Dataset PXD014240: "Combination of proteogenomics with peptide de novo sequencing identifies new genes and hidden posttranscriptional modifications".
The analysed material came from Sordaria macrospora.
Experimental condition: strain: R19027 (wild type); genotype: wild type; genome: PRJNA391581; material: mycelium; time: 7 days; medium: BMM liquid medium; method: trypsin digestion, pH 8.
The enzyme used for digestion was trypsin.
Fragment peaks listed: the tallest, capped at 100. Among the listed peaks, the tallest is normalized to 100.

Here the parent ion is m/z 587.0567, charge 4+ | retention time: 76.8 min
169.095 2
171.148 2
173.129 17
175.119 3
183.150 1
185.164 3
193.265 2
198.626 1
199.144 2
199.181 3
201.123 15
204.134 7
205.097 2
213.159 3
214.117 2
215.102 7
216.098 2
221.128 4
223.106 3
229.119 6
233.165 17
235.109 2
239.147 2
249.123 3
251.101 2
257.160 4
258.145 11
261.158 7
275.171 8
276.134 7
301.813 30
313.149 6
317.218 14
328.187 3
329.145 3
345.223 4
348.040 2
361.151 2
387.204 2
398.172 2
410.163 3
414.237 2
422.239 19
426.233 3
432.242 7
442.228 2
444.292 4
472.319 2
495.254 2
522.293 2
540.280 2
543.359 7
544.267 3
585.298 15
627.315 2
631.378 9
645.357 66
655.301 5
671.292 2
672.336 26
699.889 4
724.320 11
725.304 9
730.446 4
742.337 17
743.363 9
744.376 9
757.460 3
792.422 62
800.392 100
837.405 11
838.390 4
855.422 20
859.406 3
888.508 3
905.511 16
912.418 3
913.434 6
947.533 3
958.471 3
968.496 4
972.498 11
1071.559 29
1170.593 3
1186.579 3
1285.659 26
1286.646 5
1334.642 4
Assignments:
m/z 275.171: y2 +QK
m/z 422.239: y3 +F
m/z 585.298: y4 +Y
m/z 672.336: y5 +S
m/z 743.363: y6 +A
m/z 800.392: y7 +G
m/z 744.376: b7
m/z 859.406: b8 +D
m/z 972.498: b9 +L
m/z 1071.559: b10 +V
m/z 1285.659: b12 +VD
m/z 257.160: y2-H2O
m/z 258.145: y2-NH3
m/z 655.301: y5-NH3
m/z 792.422: y14-H2O++
m/z 627.315: b6-H2O
m/z 171.148: internal VV-CO
m/z 185.164: internal LV-CO
m/z 199.144: internal VV
m/z 213.159: internal LV
m/z 215.102: internal DV
m/z 216.098: internal GAS
m/z 223.106: internal SY-CO
m/z 229.119: internal DL
m/z 233.165: internal FI-CO
m/z 251.101: internal SY
m/z 261.158: internal FI
m/z 276.134: internal FQ
m/z 328.187: internal VDL
m/z 398.172: internal SYF
Best match: KTDGKDVDLVVDFIGASYFQK, 99%
Modified residues: none | Molecular formula: C107H165N25O34 | Precursor error: +1.1 ppm | Explained intensity: 51% | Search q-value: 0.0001 | Source protein: Enoyl reductase (ER) domain-containing protein (SMACR_06578, A0A8S8ZW39) | Protein positions: 240-260 | Protein's organism: Sordaria macrospora | Observed mass: 2344.198 Da
Probable second peptide in the scan: SIDNPSGAIIFGGVDLGK, 3+, precursor 587.31. Ions: b2 201.123, y2 204.134, y3 317.218, y4 432.242, y7 645.357, b8 742.337, b9 855.422, y9 905.511, b10 968.496